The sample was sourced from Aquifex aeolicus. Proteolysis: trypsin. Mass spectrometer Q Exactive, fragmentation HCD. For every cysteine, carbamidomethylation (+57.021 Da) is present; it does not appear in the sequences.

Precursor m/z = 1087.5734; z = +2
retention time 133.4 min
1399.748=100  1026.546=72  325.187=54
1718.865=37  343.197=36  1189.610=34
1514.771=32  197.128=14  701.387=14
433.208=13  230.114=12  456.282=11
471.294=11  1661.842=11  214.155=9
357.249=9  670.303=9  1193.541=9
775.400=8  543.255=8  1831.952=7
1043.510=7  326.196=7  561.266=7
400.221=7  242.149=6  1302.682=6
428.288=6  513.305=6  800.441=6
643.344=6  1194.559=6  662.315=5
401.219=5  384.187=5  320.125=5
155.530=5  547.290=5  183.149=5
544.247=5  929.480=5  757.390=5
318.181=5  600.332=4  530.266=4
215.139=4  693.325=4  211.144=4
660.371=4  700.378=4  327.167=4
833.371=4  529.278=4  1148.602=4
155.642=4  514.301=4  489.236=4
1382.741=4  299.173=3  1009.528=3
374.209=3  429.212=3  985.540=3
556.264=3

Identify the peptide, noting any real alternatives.
ITQIGFDPIYPEVTENPLK (prob. 0.99)

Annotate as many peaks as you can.
183.149 (internal PI-CO), 197.128 (b2-H2O), 211.144 (internal PI), 214.155 (internal QI-CO), 215.139 (b2), 230.114 (internal TQ), 242.149 (internal QI), 299.173 (internal QIG), 318.181 (internal IGF), 320.125 (internal GFD), 325.187 (b3-H2O), 343.197 (b3), 357.249 (y3), 374.209 (internal PIY), 400.221 (internal TQIG), 428.288 (a4), 433.208 (internal IGFD), 456.282 (b4), 471.294 (y4), 489.236 (internal DPIY), 513.305 (b5), 556.264 (internal PEVTE), 600.332 (y5), 643.344 (b6-NH3), 660.371 (b6), 670.303 (internal PEVTEN), 700.378 (y12²⁺), 701.387 (y6), 757.390 (b7-H2O), 775.400 (b7), 985.540 (b9), 1009.528 (y9-NH3), 1026.546 (y9), 1148.602 (b10), 1189.610 (y10), 1302.682 (y11), 1399.748 (y12), 1514.771 (y13), 1661.842 (y14), 1718.865 (y15), 1831.952 (y16)

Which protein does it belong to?
Ribonucleoside-diphosphate reductase subunit beta (nrdB, O67475), residues 647 to 665.

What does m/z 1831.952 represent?
m/z 1831.952 is y16: the last 16 residues (IGFDPIYPEVTENPLK), charge 1+.

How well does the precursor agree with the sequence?
The computed m/z is 1087.5726; the error is therefore +0.7 ppm.